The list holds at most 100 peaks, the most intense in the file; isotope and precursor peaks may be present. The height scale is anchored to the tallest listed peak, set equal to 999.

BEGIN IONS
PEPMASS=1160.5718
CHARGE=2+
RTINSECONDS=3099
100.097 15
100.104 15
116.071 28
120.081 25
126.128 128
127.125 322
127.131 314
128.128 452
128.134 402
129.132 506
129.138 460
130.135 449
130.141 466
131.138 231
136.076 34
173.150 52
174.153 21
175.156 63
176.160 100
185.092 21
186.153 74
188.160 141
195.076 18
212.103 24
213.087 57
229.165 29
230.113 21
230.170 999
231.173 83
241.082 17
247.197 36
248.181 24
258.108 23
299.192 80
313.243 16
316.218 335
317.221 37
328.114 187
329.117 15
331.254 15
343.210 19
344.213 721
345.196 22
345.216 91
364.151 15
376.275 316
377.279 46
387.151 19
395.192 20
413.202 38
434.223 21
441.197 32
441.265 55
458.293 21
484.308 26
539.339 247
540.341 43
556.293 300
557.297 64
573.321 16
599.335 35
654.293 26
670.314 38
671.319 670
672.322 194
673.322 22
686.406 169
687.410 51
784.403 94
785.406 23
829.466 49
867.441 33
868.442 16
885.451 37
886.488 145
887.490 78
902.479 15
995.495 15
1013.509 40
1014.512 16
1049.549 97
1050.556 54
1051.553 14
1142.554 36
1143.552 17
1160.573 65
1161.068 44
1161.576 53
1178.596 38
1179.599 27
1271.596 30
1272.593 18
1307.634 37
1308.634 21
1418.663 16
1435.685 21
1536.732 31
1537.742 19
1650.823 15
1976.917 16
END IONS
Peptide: (tmt)-NPDDITQEEYGE(me)FYK(tmt)
Probability: 90%
Next best: none found
Mods: a TMT 6/10/11-plex tag on the N-terminus, methylation on E12 and a TMT 6/10/11-plex tag on K15 | Theoretical neutral mass: 2319.1313 Da | Precursor error: -1.0 ppm | Share of listed intensity explained: 91% | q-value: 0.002 | Source protein: Heat shock protein HSP 90-beta (Hsp90ab1, P11499) | Location: 292-306 | Precursor neutral mass: 2319.129 Da | Order not shown by the fragments: none
Explained peaks: 376.275 -> y1, 539.339 -> y2, 686.406 -> y3, 829.466 -> y4, 886.488 -> y5, 1049.549 -> y6, 1178.596 -> y7, 1307.634 -> y8, 1435.685 -> y9, 1536.732 -> y10, 1976.917 -> y14, 344.213 -> b1, 441.265 -> b2, 556.293 -> b3, 671.319 -> b4, 784.403 -> b5, 885.451 -> b6, 1013.509 -> b7, 1142.554 -> b8, 1271.596 -> b9, 1418.663 -> y9-NH3, 654.293 -> b4-NH3, 867.441 -> b6-H2O, 995.495 -> b7-H2O, 316.218 -> a1, 1160.573 -> parent++, 185.092 -> int. PD-CO, 212.103 -> int. TQ-H2O, 213.087 -> int. PD, 230.113 -> int. TQ, 258.108 -> int. QE, 328.114 -> int. PDD, 364.151 -> int. YGE(me), 387.151 -> int. QEE, 441.197 -> int. PDDI, 120.081 -> immonium F, 136.076 -> immonium Y, 230.170 -> intact tag, 126.128 -> tag reporter, 127.125 -> tag reporter, 127.131 -> tag reporter, 128.128 -> tag reporter, 128.134 -> tag reporter, 129.132 -> tag reporter, 129.138 -> tag reporter, 130.135 -> tag reporter, 130.141 -> tag reporter, 131.138 -> tag reporter, 231.173 -> intact tag iso1, 317.221 -> a1 iso1, 329.117 -> int. PDD iso1, 345.216 -> b1 iso1, 377.279 -> y1 iso1, 540.341 -> y2 iso1, 557.297 -> b3 iso1, 672.322 -> b4 iso1, 673.322 -> b4 iso2, 687.410 -> y3 iso1, 785.406 -> b5 iso1, 868.442 -> b6-H2O iso1, 887.490 -> y5 iso1, 1014.512 -> b7 iso1, 1050.556 -> y6 iso1, 1051.553 -> y6 iso2, 1143.552 -> b8 iso1, 1161.068 -> parent++ iso1, 1161.576 -> parent++ iso2, 1179.599 -> y7 iso1, 1272.593 -> b9 iso1, 1308.634 -> y8 iso1, 1537.742 -> y10 iso1

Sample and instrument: organism=Mus musculus. Sample conditions: strain: C57BL/6 background; material: tibialis anterior muscle; health: mixed: healthy and Duchenne muscular dystrophy models; time: 16 weeks of age; multiplexed genotypes: wild type, mdx, mdx52 (3 mice each); fraction: IEF fraction 10. Digestion of the proteins employed trypsin. Fragmentation by HCD; spectra measured on Q Exactive.